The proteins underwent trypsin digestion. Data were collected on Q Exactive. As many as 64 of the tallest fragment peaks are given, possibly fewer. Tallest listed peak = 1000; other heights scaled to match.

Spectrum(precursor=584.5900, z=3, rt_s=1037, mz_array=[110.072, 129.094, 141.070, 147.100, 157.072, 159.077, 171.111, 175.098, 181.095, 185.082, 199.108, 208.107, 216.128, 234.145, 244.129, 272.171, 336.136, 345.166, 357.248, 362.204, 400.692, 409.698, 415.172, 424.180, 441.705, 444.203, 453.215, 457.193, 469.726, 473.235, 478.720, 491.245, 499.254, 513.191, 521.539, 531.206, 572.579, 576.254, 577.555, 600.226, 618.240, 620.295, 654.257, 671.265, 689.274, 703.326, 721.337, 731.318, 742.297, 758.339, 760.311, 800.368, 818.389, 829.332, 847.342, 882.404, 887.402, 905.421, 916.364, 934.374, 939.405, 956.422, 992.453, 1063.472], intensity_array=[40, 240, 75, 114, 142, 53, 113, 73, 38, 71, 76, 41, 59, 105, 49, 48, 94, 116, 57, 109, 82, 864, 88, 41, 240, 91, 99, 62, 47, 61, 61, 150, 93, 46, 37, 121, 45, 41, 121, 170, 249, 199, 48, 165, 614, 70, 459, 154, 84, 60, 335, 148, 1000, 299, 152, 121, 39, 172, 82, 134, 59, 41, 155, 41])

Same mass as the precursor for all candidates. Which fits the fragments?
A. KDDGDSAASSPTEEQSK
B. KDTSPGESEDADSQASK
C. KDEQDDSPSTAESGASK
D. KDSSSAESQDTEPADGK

A, which is KDDGDSAASSPTEEQSK. Count the b and y ions that match: 17 for A, 2 for B, 3 for C and 2 for D.

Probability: 99%
Assigned peaks: internal-SA at 159.077; internal-PT-28 at 171.111; internal-PT at 199.108; y2 at 234.145; b2 at 244.129; b7-18^2 at 336.136; y3 at 362.204; y7-18^2 at 400.692; y7^2 at 409.698; b9-18^2 at 415.172; y8^2 at 453.215; internal-PTEE at 457.193; y4-18 at 473.235; y4 at 491.245; b5-18 at 513.191; b5 at 531.206; b6-18 at 600.226; b6 at 618.240; y5 at 620.295; b7-18 at 671.265; b7 at 689.274; y6-18 at 703.326; y6 at 721.337; b8-18 at 742.297; b8 at 760.311; y7 at 818.389; b9-18 at 829.332; b9 at 847.342; y8 at 905.421; b10-18 at 916.364; b10 at 934.374; y9 at 992.453